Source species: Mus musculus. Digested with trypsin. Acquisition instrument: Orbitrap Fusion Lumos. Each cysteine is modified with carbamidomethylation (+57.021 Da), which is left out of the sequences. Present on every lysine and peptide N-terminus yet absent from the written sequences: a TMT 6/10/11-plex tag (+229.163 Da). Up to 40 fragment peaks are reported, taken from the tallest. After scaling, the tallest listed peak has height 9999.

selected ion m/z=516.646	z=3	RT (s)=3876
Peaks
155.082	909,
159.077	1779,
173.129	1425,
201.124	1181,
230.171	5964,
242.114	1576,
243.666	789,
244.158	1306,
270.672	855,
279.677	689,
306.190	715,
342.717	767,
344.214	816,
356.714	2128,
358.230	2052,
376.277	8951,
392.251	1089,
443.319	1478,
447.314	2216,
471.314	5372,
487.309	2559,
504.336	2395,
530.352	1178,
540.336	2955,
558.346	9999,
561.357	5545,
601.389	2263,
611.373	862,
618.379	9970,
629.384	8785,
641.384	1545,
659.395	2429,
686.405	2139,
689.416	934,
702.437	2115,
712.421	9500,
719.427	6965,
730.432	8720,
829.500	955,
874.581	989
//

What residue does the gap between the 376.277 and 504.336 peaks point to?
The gap amounts to 128.059; the matching residue is glutamine (Q) at residue mass 128.059.

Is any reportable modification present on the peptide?
None to report.

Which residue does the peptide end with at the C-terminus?
Lysine, written K.

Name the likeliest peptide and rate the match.
1) QLFLEPSQK [good, 95%]

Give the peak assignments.
230.171,cleaved tag
244.158,y2-NH3++
358.230,b1+
376.277,y1+
443.319,a2+
471.314,b2+
487.309,y2-NH3+
504.336,y2+
618.379,b3+

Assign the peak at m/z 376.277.
Peak at m/z 376.277, assigned y1+: the last residue (K), charge 1+.

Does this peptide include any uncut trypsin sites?
None.